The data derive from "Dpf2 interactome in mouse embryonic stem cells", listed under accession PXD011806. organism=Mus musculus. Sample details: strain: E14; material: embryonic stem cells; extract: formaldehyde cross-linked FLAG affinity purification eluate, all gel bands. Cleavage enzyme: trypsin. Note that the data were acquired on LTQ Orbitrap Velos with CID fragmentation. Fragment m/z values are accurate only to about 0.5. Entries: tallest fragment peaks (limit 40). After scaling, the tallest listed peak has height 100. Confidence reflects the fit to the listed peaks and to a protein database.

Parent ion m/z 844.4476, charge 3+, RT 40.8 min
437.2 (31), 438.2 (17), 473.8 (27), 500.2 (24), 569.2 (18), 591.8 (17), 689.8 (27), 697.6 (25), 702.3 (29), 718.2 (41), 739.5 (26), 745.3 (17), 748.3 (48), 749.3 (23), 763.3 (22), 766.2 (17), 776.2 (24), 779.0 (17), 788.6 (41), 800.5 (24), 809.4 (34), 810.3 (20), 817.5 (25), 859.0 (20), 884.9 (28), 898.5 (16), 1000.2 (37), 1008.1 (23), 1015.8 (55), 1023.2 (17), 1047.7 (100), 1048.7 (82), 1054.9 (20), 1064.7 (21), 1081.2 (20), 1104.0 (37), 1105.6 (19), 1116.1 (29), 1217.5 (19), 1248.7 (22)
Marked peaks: y10 = 1217.5 | y18++ = 1047.7 | y19++ +H = 1116.1 | b4 = 437.2 | b8 = 898.5 | b18++ = 1015.8 | b11-H2O++ = 591.8
Match: SIVHPSYNSNTLNNDIM(ox)LIKLK selected as M+1
Assignment confidence: very weak
Close rivals: SIVHPSYNSN(deam)TLNNDIM(ox)LIKLK (very weak); SIVHPSYNSNTLN(deam)NDIM(ox)LIKLK (very weak)